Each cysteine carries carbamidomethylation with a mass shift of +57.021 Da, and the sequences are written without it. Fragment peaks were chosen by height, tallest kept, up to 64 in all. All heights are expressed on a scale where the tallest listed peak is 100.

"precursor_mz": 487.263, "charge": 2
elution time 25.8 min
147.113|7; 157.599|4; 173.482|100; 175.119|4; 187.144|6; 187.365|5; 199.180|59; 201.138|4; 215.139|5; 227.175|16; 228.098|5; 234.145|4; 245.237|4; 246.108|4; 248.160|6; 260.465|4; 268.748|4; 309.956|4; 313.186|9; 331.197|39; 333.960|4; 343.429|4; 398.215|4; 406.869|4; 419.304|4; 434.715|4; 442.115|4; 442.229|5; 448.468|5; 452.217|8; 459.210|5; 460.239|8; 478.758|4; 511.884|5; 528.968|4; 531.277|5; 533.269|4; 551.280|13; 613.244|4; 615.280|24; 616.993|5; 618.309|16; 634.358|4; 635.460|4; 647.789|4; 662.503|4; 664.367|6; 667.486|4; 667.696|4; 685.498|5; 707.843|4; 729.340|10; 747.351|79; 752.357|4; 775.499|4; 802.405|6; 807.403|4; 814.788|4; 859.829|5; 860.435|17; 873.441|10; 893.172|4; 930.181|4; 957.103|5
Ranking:
* IIESAEPSK	high, 99%
PTMs: none; Elemental formula: C42H72N10O16; Backbone bonds with an ion: 8 of 8; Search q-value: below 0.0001; Protein match: Protein MEMO1 (CHLRE_02g096200v5, A0A2K3E1W3); Organism: Chlamydomonas reinhardtii; Neutral mass: 972.511 Da
Labelled peaks: 747.351 y7, 199.180 a2, 331.197 y3, 860.435 y8, 618.309 y6, 227.175 b2, 729.340 y7-H2O, 313.186 y3-H2O, 460.239 y4, 147.113 y1, 531.277 y5, 442.229 y4-H2O, 234.145 y2

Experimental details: The sample under study is from Chlamydomonas reinhardtii. Sample details: material: soluble secretome of mating gametes; extract: SDS-PAGE gel slice, tryptic digest. Proteins were cut into peptides with trypsin. Fragment spectra were generated by HCD and measured on Orbitrap Fusion.